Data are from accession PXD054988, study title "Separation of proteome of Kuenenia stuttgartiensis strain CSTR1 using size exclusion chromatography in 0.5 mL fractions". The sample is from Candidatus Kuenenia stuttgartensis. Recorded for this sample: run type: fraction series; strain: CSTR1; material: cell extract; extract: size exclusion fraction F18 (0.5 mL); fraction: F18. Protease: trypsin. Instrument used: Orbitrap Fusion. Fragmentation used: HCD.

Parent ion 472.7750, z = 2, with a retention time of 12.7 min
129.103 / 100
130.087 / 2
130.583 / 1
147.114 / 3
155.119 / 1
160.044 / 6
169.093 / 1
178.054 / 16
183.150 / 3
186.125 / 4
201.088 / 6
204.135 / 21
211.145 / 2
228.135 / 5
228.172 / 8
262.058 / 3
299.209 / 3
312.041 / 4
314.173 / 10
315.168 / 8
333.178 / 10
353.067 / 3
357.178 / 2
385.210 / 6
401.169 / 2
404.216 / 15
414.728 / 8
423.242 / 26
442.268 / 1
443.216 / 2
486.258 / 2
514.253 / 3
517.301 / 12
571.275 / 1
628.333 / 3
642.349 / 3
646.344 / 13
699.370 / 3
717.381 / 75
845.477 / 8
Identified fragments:
129.103 → y1-18
130.087 → y1-17
147.114 → y1
186.125 → y2-18
201.088 → internal AE
204.135 → y2
211.145 → b2-17
228.172 → b2
299.209 → b3
314.173 → internal AEI
315.168 → y3-18
333.178 → y3
385.210 → internal AEIA
404.216 → y4
414.728 → y8-17^2
423.242 → y8^2
442.268 → internal KAEI
443.216 → internal EIAE
517.301 → y5
628.333 → y6-18
646.344 → y6
699.370 → y7-18
717.381 → y7
845.477 → y8
Best hit: VKAEIAEGK (prob. 99%)
Mods: none | Molecular formula: C41H73N11O14 | Error: +1.7 ppm | Share of listed intensity explained: 86% | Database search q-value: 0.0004 | Source protein: peptidylprolyl isomerase (surA, Q1PW67) | Location: 220-228 | Organism: Kuenenia stuttgartiensis | Measured neutral mass: 943.535 Da